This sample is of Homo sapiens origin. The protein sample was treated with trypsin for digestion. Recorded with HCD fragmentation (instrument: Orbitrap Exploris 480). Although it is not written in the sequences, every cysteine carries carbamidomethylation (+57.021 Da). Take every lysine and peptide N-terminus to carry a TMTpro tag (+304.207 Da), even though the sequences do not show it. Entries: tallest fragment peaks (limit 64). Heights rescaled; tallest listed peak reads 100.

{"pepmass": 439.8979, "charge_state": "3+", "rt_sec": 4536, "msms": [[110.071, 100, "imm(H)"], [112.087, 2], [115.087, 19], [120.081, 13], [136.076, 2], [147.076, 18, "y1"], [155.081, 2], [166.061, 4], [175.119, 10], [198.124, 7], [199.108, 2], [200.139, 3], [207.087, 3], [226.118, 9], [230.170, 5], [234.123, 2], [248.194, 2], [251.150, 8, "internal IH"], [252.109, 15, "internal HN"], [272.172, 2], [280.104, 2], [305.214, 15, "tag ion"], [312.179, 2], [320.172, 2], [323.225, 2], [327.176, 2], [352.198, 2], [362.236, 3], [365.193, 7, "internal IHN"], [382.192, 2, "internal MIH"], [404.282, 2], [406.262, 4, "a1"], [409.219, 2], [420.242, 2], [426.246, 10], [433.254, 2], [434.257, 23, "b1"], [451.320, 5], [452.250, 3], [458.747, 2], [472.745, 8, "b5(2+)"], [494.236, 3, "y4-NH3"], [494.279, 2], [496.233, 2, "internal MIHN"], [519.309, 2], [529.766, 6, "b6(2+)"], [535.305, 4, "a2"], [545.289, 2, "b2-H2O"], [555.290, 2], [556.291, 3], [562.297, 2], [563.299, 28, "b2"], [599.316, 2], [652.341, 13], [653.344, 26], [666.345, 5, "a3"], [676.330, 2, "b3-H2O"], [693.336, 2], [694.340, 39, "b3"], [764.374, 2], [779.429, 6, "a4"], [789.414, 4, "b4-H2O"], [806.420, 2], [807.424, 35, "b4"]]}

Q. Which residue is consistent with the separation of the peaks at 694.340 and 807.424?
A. The spacing comes out at 113.084. That corresponds to leucine or isoleucine (L/I), residue mass 113.084.

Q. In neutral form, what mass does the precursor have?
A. Neutral mass: 1316.672 Da; formula: (m/z − 1.00728) × 3.

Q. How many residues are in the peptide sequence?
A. The peptide has 8 residues.

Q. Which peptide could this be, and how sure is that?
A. EEMIHNLQ
How sure: confident
Close rivals: n/a

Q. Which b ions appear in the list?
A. b1, b2, b3, b4, b5 and b6.